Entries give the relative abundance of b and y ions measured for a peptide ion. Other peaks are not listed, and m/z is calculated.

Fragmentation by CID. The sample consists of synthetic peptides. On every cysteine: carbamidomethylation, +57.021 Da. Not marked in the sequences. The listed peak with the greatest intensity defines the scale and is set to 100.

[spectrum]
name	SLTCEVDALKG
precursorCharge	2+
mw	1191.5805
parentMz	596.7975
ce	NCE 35
# m/e	intensity	label
201.123	10.0	b2
204.134	35.0	y2
301.679	1.0	y6^2+
302.171	9.0	b3
317.218	7.0	y3
388.255	13.0	y4
446.216	4.0	y8^2+
462.202	3.0	b4
496.740	100.0	y9^2+
503.282	27.0	y5
553.282	4.0	y10^2+
559.282	28.0	b10^2+
602.351	5.0	y6
690.313	18.0	b6
731.393	22.0	y7
805.340	11.0	b7
876.377	12.0	b8
891.424	32.0	y8
989.461	96.0	b9
992.472	60.0	y9

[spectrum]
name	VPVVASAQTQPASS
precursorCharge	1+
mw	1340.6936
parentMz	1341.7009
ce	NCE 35
# m/e	intensity	label
466.302	1.0	b5
624.372	5.0	b7
718.337	3.0	y7
752.430	11.0	b8
789.374	1.0	y8
853.478	7.0	b9
876.406	1.0	y9
947.443	2.0	y10
981.536	100.0	b10
1046.511	2.0	y11
1078.589	2.0	b11
1149.626	7.0	b12
1236.658	12.0	b13

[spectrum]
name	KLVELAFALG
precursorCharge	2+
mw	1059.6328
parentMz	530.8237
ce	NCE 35
# m/e	intensity	label
189.123	5.0	y2
260.160	2.0	y3
341.255	3.0	b3
407.229	9.0	y4
436.766	24.0	b8^2+
470.297	7.0	b4
478.266	7.0	y5
493.308	100.0	b9^2+
583.381	9.0	b5
591.350	2.0	y6
654.419	13.0	b6
720.393	2.0	y7
801.487	10.0	b7
872.524	45.0	b8